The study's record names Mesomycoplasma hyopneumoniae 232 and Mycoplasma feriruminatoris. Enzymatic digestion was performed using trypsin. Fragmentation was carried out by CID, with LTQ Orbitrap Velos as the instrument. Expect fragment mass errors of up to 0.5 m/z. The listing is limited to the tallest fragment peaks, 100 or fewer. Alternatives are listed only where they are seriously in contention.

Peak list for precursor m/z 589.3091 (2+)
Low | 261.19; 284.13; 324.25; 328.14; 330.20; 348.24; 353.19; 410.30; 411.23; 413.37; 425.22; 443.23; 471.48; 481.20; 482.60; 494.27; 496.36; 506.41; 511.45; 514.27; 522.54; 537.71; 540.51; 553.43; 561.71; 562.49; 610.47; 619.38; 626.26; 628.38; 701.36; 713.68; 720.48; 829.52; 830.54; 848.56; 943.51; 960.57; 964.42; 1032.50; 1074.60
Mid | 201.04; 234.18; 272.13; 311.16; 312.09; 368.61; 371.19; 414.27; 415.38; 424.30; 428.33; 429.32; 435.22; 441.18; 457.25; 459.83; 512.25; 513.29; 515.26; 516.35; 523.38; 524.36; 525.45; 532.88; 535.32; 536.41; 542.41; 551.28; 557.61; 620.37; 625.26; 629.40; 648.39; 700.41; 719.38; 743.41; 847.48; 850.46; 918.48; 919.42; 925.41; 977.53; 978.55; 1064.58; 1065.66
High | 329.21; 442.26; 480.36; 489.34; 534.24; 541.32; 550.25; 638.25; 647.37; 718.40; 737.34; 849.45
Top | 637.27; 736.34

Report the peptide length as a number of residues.
Residues: 11.

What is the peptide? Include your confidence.
ISQIVSDSSNK
Probability correct: 99%

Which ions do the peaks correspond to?
m/z 201.04: b2+
m/z 261.19: y2+
m/z 311.16: b3-H2O+
m/z 329.21: b3+
m/z 348.24: y3+
m/z 414.27: a4+
m/z 424.30: b4-H2O+
m/z 435.22: y4+
m/z 442.26: b4+
m/z 443.23: b4+ 13C
m/z 480.36: y9-H2O++
m/z 489.34: y9++
m/z 523.38: b5-H2O+
m/z 532.88: y10++
m/z 541.32: b5+
m/z 542.41: b5+ 13C
m/z 550.25: y5+
m/z 551.28: y5+ 13C
m/z 628.38: b6+
m/z 637.27: y6+
m/z 638.25: y6+ 13C
m/z 718.40: y7-H2O+
m/z 719.38: y7-H2O+ 13C
m/z 736.34: y7+
m/z 737.34: y7+ 13C
m/z 743.41: b7+
m/z 830.54: b8+
m/z 849.45: y8+
m/z 850.46: y8+ 13C
m/z 977.53: y9+
m/z 978.55: y9+ 13C
m/z 1064.58: y10+
m/z 1065.66: y10+ 13C

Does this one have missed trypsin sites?
No missed sites.

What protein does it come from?
ABC3 transporter permease C-terminal domain-containing protein (mhp452, Q600K3, Mesomycoplasma hyopneumoniae), residues 1537 to 1547.

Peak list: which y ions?
y2, y3, y4, y5, y6, y7, y8, y9 and y10.